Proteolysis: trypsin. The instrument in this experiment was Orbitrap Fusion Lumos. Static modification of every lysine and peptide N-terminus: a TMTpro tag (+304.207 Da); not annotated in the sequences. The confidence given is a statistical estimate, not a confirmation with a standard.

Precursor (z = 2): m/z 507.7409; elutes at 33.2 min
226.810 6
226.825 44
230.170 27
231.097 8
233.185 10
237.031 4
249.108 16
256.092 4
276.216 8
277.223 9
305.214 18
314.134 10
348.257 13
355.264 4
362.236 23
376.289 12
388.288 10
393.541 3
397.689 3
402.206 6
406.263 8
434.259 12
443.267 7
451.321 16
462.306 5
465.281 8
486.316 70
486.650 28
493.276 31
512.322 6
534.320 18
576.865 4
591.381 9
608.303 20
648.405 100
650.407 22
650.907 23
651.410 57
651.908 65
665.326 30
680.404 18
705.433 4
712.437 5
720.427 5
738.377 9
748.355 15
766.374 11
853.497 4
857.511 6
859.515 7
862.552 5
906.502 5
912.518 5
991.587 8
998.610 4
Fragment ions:
  231.097 y2-H2O
  249.108 y2
  305.214 cleaved tag
  362.236 b1
  465.281 a2
  493.276 b2
  608.303 b3
  665.326 b4
  738.377 a5
  748.355 b5-H2O
  766.374 b5
Match: GMN(+0.98)GTTE, probability 99%
Mods: deamidation on N3 | Molecular formula: C34[13C]7H68N8[15N]2O17S | Theoretical neutral mass: 1013.4660 Da | Precursor error: +1.2 ppm | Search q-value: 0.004 | Neutral mass: 1013.467 Da | Order not shown by the fragments: T6-E7